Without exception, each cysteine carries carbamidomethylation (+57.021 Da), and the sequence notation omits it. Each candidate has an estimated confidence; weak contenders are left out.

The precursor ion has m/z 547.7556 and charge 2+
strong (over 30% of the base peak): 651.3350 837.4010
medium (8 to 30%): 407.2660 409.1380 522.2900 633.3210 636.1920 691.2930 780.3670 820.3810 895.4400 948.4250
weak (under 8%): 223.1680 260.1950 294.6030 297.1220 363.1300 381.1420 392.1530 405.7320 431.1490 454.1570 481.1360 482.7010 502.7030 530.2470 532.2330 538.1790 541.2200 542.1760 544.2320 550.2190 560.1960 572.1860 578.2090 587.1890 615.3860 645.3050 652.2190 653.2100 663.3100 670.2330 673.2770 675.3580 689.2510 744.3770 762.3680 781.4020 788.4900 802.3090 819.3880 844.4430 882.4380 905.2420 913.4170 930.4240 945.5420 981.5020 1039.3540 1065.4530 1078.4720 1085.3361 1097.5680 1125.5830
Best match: EQGEEDFLK
Posterior probability: 0.99
Mods: none
Chemical formula: C47H71N11O19
Precursor error: +3.5 ppm
Matched intensity: 55%
Cleavages seen: 6 of 8
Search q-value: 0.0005
Measured neutral mass: 1093.497 Da
Annotation: 260.1950 = y2, 407.2660 = y3, 522.2900 = y4, 651.3350 = y5, 780.3670 = y6, 837.4010 = y7, 633.3210 = y5-H2O, 762.3680 = y6-H2O, 819.3880 = y7-H2O, 820.3810 = y7-NH3, 948.4250 = y8-NH3, 297.1220 = b3-H2O, 670.2330 = b6-H2O

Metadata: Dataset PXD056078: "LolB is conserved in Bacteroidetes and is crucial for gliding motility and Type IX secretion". Sampled organism(s): Flavobacterium johnsoniae. Proteins were proteolysed with trypsin. Recorded on timsTOF Pro.